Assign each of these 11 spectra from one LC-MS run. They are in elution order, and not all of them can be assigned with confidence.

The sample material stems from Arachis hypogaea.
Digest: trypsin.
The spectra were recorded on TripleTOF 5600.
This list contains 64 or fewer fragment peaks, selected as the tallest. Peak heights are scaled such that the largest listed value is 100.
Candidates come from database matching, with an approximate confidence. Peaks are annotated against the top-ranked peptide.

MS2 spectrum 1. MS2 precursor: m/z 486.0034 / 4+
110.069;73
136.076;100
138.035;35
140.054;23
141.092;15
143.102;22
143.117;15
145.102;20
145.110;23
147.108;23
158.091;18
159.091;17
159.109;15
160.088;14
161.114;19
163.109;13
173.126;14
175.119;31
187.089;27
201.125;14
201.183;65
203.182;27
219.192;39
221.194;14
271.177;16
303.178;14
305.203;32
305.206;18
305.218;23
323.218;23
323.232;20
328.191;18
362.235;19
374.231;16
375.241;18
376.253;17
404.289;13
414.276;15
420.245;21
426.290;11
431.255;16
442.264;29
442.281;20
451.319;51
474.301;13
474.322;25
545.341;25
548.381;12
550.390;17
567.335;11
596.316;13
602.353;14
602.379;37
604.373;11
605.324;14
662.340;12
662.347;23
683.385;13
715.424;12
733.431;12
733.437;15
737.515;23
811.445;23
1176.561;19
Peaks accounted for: 175.12 is y1 +R; 375.24 is y3 +SL; 474.30 is y4 +V; 545.34 is y5 +A; 602.35 is y6 +G; 442.26 is b1 +[+304.2054]-H; 605.32 is b2 +Y; 662.35 is b3 +G; 158.09 is y1-NH3; 271.18 is y2-NH3; 414.28 is a1; 110.07 is H immonium; 136.08 is Y immonium
Sequence: [+304.2054]-HYGVGQNDYGAVSLR with an M+1 precursor, likely, 80% / [+304.2054]-HYGVGQN[+0.9840]DYGAVSLR, long shot, 15%

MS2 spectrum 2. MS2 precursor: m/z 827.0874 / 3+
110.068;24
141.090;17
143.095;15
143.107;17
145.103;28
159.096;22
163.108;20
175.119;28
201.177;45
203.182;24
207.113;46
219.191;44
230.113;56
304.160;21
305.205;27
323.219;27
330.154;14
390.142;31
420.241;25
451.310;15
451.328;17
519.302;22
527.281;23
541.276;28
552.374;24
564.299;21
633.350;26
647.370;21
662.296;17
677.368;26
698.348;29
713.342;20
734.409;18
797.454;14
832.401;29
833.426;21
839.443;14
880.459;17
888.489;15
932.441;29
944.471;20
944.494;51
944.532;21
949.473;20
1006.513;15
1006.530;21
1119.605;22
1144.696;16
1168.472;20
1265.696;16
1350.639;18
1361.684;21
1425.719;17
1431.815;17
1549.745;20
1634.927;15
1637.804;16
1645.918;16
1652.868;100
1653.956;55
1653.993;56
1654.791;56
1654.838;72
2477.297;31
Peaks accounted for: 451.31 is y1 +K[+304.2054]; 552.37 is y2 +T; 944.49 is y5 +NMM[+15.9949]; 420.24 is b1 +[+304.2054]-D; 564.30 is b3 +SG; 677.37 is b4 +I; 734.41 is b5 +G; 949.47 is b7 +SQ; 1006.51 is b8 +G; 1119.61 is b9 +I
Sequence: [+304.2054]-DSGIGSQGITNSINMM[+15.9949]TK[+304.2054] with an M+1 precursor, toss-up, 45% / [+304.2054]-DSGIGSQGITNSINM[+15.9949]MTK[+304.2054] with an M+1 precursor, long shot, 30% / [+304.2054]-DSGIGSQGITN[+0.9840]SINM[+15.9949]MTK[+304.2054], long shot, 10%

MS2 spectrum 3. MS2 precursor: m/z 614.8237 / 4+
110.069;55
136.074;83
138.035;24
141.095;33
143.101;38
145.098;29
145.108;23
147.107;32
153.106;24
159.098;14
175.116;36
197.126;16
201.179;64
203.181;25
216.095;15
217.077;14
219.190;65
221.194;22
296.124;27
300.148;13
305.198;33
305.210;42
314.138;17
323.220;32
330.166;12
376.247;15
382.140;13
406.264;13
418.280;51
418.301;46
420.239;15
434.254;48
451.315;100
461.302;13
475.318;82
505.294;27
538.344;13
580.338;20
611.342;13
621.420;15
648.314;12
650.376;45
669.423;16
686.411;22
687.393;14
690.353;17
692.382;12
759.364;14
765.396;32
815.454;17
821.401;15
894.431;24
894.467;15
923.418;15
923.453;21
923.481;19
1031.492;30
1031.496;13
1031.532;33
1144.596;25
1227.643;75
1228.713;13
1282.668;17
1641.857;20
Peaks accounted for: 175.12 is y1 +R; 765.40 is y7; 894.43 is y8 +E; 1031.49 is y9 +H; 1144.60 is y10 +I; 821.40 is y15++; 418.30 is b1 +[+304.2054]-I; 475.32 is b2 +G; 686.41 is b4 +PN; 815.45 is b5 +E; 330.17 is int SEL; 611.34 is int PSELAI; 110.07 is H immonium; 136.07 is Y immonium; 305.21 is tag ion
Sequence: [+304.2054]-IGPNEPSELAIHEN[+0.9840]AYGLAR, likely, 75% / anything else, long shot, 25%

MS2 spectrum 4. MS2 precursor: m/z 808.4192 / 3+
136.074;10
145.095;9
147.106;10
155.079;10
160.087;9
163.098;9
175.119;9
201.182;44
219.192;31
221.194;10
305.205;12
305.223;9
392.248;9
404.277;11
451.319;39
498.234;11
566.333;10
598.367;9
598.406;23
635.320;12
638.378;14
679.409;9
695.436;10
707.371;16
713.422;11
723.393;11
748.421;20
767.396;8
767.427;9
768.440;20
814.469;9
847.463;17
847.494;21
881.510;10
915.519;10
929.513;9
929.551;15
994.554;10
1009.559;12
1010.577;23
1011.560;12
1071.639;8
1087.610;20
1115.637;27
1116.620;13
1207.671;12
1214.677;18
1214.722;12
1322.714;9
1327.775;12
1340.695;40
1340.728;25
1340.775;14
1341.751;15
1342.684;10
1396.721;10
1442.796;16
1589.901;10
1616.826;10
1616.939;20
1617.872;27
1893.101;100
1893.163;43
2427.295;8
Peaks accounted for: 451.32 is y1 +K[+304.2054]; 713.42 is y3 +DF; 814.47 is y4 +T; 915.52 is y5 +T; 707.37 is y11++; 404.28 is b1 +[+304.2054]-V; 638.38 is b3 +SF; 767.43 is b4 +E; 1009.56 is b6 +LE; 1396.72 is y11-NH3
Sequence: [+304.2054]-VSFELEPGASGQ[+0.9840]TTDFK[+304.2054] with an M+1 precursor, toss-up, 55% / [+304.2054]-VSFELEPGASGQTTDFK[+304.2054] with an M+2 precursor, long shot, 30%

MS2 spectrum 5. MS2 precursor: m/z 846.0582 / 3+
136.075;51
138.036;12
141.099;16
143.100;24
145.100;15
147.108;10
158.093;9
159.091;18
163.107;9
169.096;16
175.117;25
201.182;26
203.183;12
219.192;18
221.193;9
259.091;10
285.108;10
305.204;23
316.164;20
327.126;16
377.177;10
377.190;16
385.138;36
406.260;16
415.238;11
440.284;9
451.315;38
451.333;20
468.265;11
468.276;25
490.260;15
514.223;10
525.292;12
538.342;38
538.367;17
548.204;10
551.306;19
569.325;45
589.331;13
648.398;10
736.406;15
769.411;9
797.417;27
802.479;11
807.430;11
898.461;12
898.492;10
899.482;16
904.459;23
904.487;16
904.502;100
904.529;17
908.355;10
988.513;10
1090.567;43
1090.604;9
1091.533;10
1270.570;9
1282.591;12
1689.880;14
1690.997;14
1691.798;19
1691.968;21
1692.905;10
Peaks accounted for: 175.12 is y1 +R; 377.18 is y3 +SD; 490.26 is y4 +I; 589.33 is y5 +V; 736.41 is y6 +F; 807.43 is y7 +A; 904.49 is y8 +P; 468.28 is b1 +[+304.2054]-Y; 569.33 is b2 +T; 797.42 is b4 +PM; 898.46 is b5 +T; 1282.59 is b9; 158.09 is y1-NH3; 551.31 is b2-H2O; 440.28 is a1; 316.16 is int PAF; 385.14 is int PDGD; 136.08 is Y immonium
Sequence: [+304.2054]-YTPMTPDGDYGEPAFVISDR with an M+1 precursor, near certain, 99%

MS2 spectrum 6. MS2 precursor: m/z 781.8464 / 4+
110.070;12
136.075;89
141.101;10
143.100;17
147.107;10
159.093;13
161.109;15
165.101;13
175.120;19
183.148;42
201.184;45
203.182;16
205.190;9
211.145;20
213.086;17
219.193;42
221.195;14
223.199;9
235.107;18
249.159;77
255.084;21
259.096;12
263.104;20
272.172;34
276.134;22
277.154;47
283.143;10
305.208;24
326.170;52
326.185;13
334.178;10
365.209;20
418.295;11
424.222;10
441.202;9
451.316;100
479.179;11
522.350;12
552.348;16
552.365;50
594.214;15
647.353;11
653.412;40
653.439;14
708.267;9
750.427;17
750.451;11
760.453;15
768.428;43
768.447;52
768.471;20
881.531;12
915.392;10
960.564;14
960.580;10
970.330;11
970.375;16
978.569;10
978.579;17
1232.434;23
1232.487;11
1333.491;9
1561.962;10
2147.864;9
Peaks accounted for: 451.32 is y1 +K[+304.2054]; 552.37 is y2 +T; 653.41 is y3 +T; 768.45 is y4 +D; 881.53 is y5 +L; 978.58 is y6 +P; 277.15 is b2 +LY; 424.22 is b3 +F; 915.39 is b7; 750.43 is y4-H2O; 960.56 is y6-H2O; 249.16 is a2; 326.17 is int DPL; 594.21 is int PDHED; 110.07 is H immonium; 136.08 is Y immonium
Sequence: LYFQTM[+15.9949]DPDHEDNFDFDPLDTTK[+304.2054], very likely, 90%

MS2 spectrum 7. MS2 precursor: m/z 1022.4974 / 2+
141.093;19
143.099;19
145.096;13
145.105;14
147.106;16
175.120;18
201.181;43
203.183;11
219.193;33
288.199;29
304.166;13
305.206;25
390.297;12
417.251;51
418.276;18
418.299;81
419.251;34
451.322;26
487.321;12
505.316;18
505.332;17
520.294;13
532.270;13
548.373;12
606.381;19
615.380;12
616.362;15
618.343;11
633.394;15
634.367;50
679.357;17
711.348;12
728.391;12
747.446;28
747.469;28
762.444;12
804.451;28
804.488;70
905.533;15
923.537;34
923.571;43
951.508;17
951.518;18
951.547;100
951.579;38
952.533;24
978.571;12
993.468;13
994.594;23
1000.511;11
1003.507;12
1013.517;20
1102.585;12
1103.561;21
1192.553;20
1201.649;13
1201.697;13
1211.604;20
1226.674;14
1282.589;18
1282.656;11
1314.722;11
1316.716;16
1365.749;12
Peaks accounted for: 175.12 is y1 +R; 288.20 is y2 +I; 417.25 is y3 +E; 532.27 is y4 +N[+0.9840]; 993.47 is y8; 1282.59 is y11 +AAF; 419.25 is b1 +[+304.2054]-N; 520.29 is b2 +T; 633.39 is b3 +L; 762.44 is b4 +E; 615.38 is b3-H2O; 616.36 is b3-NH3; 1013.52 is parent-H2O++
Sequence: [+304.2054]-NTLEAAFNAEFN[+0.9840]EIR, near certain, 98%

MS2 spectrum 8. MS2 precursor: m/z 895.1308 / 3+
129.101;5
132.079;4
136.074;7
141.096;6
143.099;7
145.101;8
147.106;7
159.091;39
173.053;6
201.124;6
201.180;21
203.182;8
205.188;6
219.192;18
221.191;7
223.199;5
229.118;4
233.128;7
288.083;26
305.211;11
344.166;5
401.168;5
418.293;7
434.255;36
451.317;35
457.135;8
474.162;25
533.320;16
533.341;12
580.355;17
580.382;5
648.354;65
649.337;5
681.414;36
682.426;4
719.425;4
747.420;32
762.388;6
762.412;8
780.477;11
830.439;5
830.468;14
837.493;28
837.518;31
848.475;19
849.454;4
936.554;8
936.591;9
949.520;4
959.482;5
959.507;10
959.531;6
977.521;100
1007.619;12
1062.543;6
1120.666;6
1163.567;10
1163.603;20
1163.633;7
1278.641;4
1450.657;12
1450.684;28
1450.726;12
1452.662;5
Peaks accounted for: 451.32 is y1 +K[+304.2054]; 580.36 is y2 +E; 681.41 is y3 +T; 780.48 is y4 +V; 837.49 is y5 +G; 936.55 is y6 +V; 1007.62 is y7 +A; 1120.67 is y8 +L; 434.26 is b1 +[+304.2054]-E; 533.32 is b2 +V; 648.35 is b3 +D; 747.42 is b4 +V; 848.48 is b5 +T; 977.52 is b6 +E; 1163.60 is b7 +W; 1278.64 is b8 +N[+0.9840]; 1450.66 is b10 +GD; 830.47 is b5-H2O; 959.51 is b6-H2O; 719.43 is a4; 949.52 is a6; 201.12 is int VT; 229.12 is int DI; 288.08 is int N[+0.9840]GD; 401.17 is int N[+0.9840]GDI; 474.16 is int WN[+0.9840]GD; 159.09 is W immonium; 305.21 is tag ion
Sequence: [+304.2054]-EVDVTEWN[+0.9840]GDILAVGVTEK[+304.2054], very likely, 90%

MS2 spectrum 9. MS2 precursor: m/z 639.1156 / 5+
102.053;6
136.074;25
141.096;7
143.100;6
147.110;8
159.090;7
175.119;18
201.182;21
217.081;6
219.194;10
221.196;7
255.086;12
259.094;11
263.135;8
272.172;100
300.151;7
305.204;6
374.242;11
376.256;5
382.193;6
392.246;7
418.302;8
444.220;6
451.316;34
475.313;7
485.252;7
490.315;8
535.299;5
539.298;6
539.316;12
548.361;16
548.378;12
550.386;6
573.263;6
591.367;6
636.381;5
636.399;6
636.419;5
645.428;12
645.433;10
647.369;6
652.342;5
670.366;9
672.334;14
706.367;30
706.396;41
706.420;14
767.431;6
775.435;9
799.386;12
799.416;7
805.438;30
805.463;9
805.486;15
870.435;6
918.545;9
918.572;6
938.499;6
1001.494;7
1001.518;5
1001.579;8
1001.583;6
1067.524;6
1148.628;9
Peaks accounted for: 451.32 is y1 +K[+304.2054]; 548.38 is y2 +P; 645.43 is y3 +P; 392.25 is b1 +[+304.2054]-S; 539.32 is b2 +F; 670.37 is b3 +M; 799.39 is b4 +E; 870.44 is b5 +A; 652.34 is b3-H2O; 136.07 is Y immonium
Sequence: [+304.2054]-SFMEAIDAIDN[+0.9840]GINQYDTDQPPK[+304.2054], toss-up, 45% / [+304.2054]-SFMEAIDAIDNGINQYDTDQPPK[+304.2054] with an M+1 precursor, long shot, 30% / [+304.2054]-SFMEAIDAIDNGIN[+0.9840]QYDTDQPPK[+304.2054], long shot, 10% / anything else, long shot, 15%

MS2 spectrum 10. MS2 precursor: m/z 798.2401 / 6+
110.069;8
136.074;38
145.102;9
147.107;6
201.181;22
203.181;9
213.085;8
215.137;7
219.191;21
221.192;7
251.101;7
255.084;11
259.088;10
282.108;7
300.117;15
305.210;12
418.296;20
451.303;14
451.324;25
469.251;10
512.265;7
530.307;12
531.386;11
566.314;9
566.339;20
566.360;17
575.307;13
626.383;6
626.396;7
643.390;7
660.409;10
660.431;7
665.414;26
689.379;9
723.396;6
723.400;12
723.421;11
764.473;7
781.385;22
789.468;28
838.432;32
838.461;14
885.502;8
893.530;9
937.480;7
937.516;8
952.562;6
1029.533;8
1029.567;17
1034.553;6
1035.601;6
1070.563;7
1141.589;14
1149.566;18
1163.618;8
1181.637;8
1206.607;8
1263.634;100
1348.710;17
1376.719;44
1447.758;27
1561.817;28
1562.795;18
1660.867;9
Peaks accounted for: 451.32 is y1 +K[+304.2054]; 566.34 is y2 +D; 665.41 is y3 +V; 764.47 is y4 +V; 893.53 is y5 +E; 1562.80 is y26++; 723.40 is b3 +[+304.2054]-FR[+0.9840]N; 838.43 is b4 +D; 937.52 is b5 +V; 469.25 is b5++; 1034.55 is b6 +P; 1149.57 is b7 +D; 575.31 is b7++; 1206.61 is b8 +G; 1263.63 is b9 +G; 1376.72 is b10 +L; 1447.76 is b11 +A; 1561.82 is b12 +N; 781.39 is b12++; 1660.87 is b13 +V; 1348.71 is a10; 213.09 is int PD; 215.14 is int TL; 282.11 is int PSD-H2O; 300.12 is int PSD; 110.07 is H immonium; 136.07 is Y immonium
Sequence: [+304.2054]-FR[+0.9840]NDVPDGGLANVAATVMNLHGFVAPSDYETTLIEVVDK[+304.2054], very likely, 90%

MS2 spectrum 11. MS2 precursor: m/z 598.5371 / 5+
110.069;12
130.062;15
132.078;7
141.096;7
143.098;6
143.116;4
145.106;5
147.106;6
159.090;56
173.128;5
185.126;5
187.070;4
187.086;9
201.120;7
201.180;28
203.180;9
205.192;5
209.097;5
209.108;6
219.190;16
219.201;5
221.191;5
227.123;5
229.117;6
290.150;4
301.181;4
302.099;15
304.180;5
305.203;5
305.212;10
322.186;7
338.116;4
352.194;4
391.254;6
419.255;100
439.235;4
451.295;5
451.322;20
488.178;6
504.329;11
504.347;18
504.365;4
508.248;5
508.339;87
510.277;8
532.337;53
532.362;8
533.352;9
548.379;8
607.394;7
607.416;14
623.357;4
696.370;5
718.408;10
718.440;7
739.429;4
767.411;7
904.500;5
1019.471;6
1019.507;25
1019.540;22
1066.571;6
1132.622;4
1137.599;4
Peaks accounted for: 451.32 is y1 +K[+304.2054]; 508.34 is y2 +G; 607.42 is y3 +V; 419.26 is b1 +[+304.2054]-N; 532.34 is b2 +I; 718.41 is b3 +W; 904.50 is b5 +AN[+0.9840]; 1019.51 is b6 +D; 391.25 is a1; 504.35 is a2; 185.13 is int LA; 187.07 is int AN[+0.9840]; 229.12 is int DL; 302.10 is int AN[+0.9840]D; 322.19 is int LHA; 352.19 is int TLH; 488.18 is int WAN[+0.9840]D; 110.07 is H immonium; 159.09 is W immonium; 305.21 is tag ion
Sequence: [+304.2054]-NIWAN[+0.9840]DLAGSLSTLHALEGIVGK[+304.2054], likely, 75% / anything else, long shot, 25%